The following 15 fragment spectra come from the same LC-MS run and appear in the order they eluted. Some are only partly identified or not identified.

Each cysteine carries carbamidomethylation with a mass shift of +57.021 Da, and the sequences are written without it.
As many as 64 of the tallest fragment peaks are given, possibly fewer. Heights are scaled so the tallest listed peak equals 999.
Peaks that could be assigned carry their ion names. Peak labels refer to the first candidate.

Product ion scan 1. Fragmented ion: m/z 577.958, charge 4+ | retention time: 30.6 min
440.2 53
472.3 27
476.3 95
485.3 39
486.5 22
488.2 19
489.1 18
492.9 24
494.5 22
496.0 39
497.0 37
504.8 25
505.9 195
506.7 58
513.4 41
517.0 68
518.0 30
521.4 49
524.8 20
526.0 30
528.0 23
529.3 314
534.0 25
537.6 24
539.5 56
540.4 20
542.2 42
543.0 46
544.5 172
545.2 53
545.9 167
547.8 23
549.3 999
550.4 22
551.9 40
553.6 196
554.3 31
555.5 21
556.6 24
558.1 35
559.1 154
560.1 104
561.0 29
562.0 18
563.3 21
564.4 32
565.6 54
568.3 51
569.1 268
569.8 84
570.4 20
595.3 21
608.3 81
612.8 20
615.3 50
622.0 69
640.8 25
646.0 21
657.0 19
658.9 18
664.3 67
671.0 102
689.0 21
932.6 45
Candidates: none found
Measured neutral mass: 2307.803 Da

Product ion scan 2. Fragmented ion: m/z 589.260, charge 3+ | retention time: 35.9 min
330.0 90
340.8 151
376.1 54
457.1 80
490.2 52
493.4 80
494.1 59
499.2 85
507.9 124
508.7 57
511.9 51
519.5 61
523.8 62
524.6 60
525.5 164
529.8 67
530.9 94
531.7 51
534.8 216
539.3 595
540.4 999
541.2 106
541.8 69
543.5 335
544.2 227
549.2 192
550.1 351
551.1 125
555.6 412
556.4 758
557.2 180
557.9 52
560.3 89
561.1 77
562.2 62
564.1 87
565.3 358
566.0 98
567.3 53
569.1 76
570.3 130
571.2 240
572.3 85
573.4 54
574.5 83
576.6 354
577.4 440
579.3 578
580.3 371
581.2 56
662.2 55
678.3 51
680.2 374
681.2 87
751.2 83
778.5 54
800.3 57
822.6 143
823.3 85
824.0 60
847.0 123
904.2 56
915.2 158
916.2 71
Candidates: no confident match
Measured neutral mass: 1764.758 Da

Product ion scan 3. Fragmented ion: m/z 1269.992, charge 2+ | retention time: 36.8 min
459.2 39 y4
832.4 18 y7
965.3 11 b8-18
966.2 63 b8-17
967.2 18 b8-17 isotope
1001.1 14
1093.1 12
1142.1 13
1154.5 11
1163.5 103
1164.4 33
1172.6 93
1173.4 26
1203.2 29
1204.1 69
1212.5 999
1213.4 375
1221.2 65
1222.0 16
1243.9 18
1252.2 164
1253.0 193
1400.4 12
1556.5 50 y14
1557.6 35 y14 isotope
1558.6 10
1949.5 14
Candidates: {"QKS[Phospho]DAEEDGVTGS[Phospho]QDEEDSKPK": 0.60, "QKS[Phospho]DAEEDGVT[Phospho]GSQDEEDSKPK": 0.30}
Localization is not certain.
Protein match: Calnexin (Canx, P35564)
Measured neutral mass: 2537.969 Da

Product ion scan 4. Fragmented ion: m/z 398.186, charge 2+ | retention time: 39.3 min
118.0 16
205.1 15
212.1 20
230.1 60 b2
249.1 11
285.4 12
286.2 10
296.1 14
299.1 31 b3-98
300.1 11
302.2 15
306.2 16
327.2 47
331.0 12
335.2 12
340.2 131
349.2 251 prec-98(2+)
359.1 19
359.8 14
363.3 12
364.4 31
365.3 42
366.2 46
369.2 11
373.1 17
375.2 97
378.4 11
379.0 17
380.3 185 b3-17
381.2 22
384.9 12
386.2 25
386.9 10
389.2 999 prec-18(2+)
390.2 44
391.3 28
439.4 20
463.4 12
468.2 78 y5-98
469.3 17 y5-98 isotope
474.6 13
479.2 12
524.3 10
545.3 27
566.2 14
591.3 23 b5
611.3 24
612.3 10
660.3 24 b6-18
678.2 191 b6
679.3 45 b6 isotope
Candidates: {"KTS[Phospho]PPSV": 0.50}
Measured neutral mass: 794.357 Da

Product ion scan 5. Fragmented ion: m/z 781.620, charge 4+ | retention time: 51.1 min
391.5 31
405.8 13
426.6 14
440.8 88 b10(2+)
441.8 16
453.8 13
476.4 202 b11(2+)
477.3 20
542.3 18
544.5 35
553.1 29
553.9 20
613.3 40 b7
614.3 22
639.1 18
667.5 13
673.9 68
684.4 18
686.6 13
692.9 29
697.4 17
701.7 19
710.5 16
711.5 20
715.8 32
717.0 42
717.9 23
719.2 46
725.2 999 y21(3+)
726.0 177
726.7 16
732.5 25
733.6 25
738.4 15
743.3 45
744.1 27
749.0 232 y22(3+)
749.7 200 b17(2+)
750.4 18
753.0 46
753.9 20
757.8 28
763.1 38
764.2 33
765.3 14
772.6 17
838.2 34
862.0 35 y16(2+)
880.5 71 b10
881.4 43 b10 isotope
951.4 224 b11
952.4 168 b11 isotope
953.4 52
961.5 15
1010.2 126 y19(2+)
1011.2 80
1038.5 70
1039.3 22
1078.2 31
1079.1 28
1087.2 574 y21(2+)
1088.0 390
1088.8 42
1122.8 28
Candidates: {"KAEAAAAPAVAPGPAQPGHVS[Phospho]PTPATTS[Phospho]PGEK": 0.55, "KAEAAAAPAVAPGPAQPGHVS[Phospho]PT[Phospho]PATTSPGEK": 0.15, "KAEAAAAPAVAPGPAQPGHVSPT[Phospho]PATTS[Phospho]PGEK": 0.05, "KAEAAAAPAVAPGPAQPGHVS[Phospho]PTPATT[Phospho]SPGEK": 0.05}
Localization is not certain.
Measured neutral mass: 3122.451 Da

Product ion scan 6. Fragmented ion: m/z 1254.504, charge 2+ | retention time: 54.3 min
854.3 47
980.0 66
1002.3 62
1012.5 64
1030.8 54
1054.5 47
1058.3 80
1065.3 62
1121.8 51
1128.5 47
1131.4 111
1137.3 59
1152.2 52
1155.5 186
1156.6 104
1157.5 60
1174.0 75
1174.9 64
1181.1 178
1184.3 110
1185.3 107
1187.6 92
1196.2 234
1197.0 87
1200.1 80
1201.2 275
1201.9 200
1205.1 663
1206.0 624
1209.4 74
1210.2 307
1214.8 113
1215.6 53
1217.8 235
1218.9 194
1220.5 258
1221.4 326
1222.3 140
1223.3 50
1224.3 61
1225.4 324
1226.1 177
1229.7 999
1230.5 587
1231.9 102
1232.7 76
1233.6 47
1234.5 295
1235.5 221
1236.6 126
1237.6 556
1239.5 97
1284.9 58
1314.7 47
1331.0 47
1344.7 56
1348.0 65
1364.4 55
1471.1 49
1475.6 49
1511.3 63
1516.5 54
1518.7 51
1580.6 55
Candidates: no peptide assigned
Measured neutral mass: 2506.993 Da

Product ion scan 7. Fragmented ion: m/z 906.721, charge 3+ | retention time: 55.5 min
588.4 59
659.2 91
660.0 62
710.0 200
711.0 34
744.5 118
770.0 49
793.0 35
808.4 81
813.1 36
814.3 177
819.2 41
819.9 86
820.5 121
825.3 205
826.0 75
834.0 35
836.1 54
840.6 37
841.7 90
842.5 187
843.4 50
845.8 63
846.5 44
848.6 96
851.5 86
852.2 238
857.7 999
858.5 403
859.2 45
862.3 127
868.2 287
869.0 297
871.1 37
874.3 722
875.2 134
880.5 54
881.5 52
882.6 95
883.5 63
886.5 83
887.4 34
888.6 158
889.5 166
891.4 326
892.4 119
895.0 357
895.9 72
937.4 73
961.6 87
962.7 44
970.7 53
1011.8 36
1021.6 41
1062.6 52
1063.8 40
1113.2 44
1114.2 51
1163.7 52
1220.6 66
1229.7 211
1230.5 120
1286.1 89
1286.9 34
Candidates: unassigned
Measured neutral mass: 2717.141 Da

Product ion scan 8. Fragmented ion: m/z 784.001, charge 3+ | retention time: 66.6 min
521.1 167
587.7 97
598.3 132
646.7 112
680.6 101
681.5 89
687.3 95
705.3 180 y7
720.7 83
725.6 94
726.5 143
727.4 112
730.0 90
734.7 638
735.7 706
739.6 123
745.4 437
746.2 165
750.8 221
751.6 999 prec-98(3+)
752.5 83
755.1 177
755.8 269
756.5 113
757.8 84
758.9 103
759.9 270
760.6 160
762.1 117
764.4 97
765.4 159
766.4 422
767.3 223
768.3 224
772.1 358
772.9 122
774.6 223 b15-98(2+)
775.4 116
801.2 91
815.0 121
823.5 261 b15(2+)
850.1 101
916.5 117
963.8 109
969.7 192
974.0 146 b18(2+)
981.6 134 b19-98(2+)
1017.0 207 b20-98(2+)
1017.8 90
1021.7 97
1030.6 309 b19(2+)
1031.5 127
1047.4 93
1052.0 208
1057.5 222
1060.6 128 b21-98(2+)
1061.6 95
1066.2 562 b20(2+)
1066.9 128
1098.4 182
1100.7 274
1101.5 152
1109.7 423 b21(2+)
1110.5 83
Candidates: {"AHNLQDGQLS[Phospho]DTGDLGEDIASN": 0.65, "AHNLQDGQLSDT[Phospho]GDLGEDIASN": 0.25}
Localization is not certain.
Protein match: Kinesin-like protein KIF21A (Kif21a, Q9QXL2)
Measured neutral mass: 2348.981 Da

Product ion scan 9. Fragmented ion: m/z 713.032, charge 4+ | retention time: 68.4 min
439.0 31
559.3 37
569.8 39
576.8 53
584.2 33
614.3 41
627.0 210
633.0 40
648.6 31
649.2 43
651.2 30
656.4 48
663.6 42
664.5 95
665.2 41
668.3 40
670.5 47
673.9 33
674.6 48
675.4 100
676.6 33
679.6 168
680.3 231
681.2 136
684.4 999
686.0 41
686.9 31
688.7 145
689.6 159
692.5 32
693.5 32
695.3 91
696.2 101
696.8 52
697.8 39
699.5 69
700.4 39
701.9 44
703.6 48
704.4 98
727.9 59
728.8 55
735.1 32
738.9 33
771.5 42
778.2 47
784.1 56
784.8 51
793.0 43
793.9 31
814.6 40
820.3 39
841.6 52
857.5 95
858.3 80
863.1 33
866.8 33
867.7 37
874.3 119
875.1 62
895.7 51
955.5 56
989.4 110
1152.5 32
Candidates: not identified
Measured neutral mass: 2848.099 Da

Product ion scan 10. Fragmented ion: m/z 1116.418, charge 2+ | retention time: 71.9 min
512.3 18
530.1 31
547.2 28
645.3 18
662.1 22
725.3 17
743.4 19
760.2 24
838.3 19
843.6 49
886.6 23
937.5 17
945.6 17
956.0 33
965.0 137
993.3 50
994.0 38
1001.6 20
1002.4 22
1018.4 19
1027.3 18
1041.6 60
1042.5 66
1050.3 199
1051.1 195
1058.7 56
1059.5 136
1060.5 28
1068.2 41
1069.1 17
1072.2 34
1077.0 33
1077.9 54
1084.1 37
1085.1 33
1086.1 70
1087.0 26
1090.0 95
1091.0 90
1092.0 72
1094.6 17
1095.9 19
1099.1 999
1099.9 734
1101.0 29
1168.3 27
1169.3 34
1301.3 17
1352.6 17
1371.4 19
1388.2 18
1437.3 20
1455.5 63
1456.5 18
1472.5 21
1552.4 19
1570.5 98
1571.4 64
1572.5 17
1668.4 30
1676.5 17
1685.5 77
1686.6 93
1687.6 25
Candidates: none found
Measured neutral mass: 2230.821 Da

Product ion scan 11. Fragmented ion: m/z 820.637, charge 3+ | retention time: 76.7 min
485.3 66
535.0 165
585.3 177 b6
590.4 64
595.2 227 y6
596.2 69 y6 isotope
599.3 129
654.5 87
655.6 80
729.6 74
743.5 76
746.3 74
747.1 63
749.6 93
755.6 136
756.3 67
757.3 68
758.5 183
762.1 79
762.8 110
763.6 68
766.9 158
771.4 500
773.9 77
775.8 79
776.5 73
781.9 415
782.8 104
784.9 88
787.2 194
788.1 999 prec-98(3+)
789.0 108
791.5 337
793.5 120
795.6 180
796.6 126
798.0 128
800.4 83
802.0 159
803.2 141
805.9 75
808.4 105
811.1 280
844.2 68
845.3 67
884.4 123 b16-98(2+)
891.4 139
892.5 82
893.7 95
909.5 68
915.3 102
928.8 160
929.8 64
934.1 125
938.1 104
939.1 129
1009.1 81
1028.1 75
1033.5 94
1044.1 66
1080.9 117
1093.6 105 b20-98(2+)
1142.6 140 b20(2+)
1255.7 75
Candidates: {"SVIEGVDEDS[Phospho]DLS[Phospho]DDEPSAYSA": 0.25, "S[Phospho]VIEGVDEDS[Phospho]DLSDDEPSAYSA": 0.15, "S[Phospho]VIEGVDEDSDLS[Phospho]DDEPSAYSA": 0.15}
Localization is not certain.
Measured neutral mass: 2458.889 Da

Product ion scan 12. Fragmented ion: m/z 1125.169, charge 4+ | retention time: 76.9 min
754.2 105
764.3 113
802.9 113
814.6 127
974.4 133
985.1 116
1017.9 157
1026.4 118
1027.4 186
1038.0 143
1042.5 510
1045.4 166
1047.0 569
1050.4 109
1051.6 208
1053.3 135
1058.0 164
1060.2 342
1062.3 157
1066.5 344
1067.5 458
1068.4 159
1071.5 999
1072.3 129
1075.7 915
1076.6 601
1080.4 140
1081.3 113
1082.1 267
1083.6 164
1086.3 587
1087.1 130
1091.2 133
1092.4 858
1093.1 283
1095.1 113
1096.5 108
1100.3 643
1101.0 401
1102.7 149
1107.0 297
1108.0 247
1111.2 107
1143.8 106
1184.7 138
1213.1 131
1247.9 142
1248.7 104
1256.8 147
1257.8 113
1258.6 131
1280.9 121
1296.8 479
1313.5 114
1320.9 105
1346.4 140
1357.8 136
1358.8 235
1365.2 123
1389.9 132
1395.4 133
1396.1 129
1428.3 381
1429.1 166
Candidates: unidentified
Measured neutral mass: 4496.647 Da

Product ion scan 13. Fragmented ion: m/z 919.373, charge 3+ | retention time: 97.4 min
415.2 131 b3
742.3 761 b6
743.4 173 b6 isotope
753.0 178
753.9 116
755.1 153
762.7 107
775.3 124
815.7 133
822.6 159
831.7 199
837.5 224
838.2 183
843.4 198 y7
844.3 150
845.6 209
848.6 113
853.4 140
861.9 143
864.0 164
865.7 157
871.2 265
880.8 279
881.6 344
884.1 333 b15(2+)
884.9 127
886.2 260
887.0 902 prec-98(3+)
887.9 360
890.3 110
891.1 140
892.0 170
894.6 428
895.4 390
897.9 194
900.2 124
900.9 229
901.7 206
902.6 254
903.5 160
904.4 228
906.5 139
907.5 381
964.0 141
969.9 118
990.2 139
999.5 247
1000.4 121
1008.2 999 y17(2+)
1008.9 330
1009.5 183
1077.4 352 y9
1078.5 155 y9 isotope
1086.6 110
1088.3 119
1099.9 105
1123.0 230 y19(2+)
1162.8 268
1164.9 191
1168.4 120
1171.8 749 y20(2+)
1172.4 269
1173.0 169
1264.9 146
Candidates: {"DLWPMVS[Phospho]PEDTQSLSFSEES[Phospho]PSK": 0.60, "DLWPMVS[Phospho]PEDTQSLSFSEESPS[Phospho]K": 0.15, "DLWPMVS[Phospho]PEDTQSLSFS[Phospho]EESPSK": 0.10}
Localization is not certain.
Protein match: Microtubule-associated protein 1A (Map1a, Q9QYR6)
Measured neutral mass: 2755.097 Da

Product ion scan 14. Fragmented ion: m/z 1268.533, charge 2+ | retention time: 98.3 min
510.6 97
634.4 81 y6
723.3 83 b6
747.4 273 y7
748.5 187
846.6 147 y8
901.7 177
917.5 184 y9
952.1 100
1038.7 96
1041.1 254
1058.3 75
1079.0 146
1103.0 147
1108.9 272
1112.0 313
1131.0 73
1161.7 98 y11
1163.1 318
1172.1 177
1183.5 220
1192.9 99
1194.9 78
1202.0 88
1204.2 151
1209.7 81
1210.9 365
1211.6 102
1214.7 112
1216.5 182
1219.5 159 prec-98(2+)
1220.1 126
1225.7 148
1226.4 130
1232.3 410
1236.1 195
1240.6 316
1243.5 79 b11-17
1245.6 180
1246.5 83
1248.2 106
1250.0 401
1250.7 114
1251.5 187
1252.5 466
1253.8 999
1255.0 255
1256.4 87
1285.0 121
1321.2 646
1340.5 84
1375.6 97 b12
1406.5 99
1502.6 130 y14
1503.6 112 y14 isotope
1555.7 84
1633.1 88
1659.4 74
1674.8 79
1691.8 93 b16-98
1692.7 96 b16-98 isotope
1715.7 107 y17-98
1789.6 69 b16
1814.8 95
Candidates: {"YVEDTDGSS[Phospho]PEDLMAVLTGAEEK": 0.70, "YVEDTDGS[Phospho]SPEDLMAVLTGAEEK": 0.20}
Localization is not certain.
Protein match: Reticulon-3 (Rtn3, Q9ES97)
Measured neutral mass: 2535.051 Da

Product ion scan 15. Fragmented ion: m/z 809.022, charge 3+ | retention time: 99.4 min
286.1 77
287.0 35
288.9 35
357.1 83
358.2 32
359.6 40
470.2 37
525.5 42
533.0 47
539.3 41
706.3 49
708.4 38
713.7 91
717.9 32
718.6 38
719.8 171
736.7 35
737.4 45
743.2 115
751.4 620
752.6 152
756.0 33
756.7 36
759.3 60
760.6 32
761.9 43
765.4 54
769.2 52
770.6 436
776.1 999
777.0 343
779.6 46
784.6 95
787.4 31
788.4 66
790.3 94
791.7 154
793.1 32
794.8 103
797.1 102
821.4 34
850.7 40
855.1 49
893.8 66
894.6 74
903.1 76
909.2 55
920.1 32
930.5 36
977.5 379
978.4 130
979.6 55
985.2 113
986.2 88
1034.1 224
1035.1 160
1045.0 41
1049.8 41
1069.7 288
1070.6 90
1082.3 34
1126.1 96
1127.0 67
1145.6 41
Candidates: no confident match
Measured neutral mass: 2424.044 Da

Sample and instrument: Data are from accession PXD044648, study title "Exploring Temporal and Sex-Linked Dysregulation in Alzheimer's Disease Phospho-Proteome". Biological source: Mus musculus. Global hippocampal phosphoproteome profiling of the 5XFAD familial Alzheimer's disease mouse model versus wild-type mice across three ages (three, six and nine months) with equal numbers of males and females. These runs belong to the nine-month time point. Recorded for this sample: material: hippocampus; time: 9 months of age; extract: TiO2-enriched phosphopeptides. Peptides were generated by digestion with trypsin. Instrument = LTQ Orbitrap Elite; fragmentation = CID. Low-resolution MS/MS; allow 0.5 m/z on fragment masses.